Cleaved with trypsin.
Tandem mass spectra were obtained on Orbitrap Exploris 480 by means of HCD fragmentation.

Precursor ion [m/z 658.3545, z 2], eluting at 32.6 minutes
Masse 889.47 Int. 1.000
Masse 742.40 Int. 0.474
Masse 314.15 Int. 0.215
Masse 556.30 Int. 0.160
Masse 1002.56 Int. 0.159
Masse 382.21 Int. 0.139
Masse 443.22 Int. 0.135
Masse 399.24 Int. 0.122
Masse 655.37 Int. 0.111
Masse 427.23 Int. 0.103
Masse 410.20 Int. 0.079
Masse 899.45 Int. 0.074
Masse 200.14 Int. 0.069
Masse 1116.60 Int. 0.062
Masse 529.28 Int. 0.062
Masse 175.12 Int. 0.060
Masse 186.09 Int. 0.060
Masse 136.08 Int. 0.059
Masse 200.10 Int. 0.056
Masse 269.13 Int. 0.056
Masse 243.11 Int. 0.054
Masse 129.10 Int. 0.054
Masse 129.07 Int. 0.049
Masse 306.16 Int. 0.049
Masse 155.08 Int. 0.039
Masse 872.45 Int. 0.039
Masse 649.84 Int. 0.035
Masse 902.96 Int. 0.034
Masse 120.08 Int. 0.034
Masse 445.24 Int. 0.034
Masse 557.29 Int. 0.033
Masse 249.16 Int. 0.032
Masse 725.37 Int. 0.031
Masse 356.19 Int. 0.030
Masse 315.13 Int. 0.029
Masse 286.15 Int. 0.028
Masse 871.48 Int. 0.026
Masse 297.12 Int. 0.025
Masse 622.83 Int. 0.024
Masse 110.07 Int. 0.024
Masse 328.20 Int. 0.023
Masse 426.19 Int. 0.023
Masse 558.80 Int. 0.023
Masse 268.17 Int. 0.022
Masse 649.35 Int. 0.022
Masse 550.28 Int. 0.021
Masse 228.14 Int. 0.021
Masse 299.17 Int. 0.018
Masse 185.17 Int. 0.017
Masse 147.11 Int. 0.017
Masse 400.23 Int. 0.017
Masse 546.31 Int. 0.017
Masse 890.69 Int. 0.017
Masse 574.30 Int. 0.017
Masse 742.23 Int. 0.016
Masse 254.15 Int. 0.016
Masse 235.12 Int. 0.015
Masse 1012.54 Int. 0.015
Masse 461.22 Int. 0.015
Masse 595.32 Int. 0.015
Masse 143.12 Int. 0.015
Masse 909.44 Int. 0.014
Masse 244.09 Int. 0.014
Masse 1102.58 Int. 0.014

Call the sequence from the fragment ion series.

The neutral mass is 1314.694 Da for the 2+ precursor at m/z 658.3545.

y series read C-terminus first; origin at water plus a proton (19.018):
y1 175.12: +156.10 = R
y2 306.16: +131.04 = M
y3 443.22: +137.06 = H
y4 556.30: +113.08 = L/I
y5 655.37: +99.07 = V
y6 742.40: +87.03 = S
y7 889.47: +147.07 = F
y8 1002.56: +113.09 = L/I
y9 1116.60: +114.04 = N
Going from the last y ion to the whole peptide (MH+): 199.10 = perhaps A + Q (order unknown)

b series from the N-terminal end, starting value H+ (1.007):
b 129.07: +128.06 = perhaps Q, or A + G (order unknown)
b 200.10: +71.03 = A
b 314.15: +114.05 = N
b 427.23: +113.08 = L/I
b 574.30: +147.07 = F

Partial sequence: (128.06 Da)ANLFSVLHMR. Mass does not tell L from I, so L stands for either.

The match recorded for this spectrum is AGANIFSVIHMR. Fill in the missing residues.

- AG: calculated 128.059, observed 128.06
Calculated mass 1314.687 Da; observed 1314.694 Da.

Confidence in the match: 0.99
Ion assignments:
175.12 → y1
306.16 → y2
443.22 → y3
556.30 → y4
655.37 → y5
742.40 → y6
889.47 → y7
445.24 → y7++
1002.56 → y8
1116.60 → y9
558.80 → y9++
622.83 → y11++
129.07 → b2
200.10 → b3
314.15 → b4
427.23 → b5
574.30 → b6
426.19 → y3-NH3
725.37 → y6-NH3
872.45 → y7-NH3
297.12 → b4-NH3
410.20 → b5-NH3
286.15 → a4
399.24 → a5
546.31 → a6
649.35 → precursor-H2O++
649.84 → precursor-NH3++
186.09 → internal-AN
200.14 → internal-NI-CO
228.14 → internal-NI
243.11 → internal-GAN
299.17 → internal-ANI
356.19 → internal-GANI
110.07 → imm(H)
120.08 → imm(F)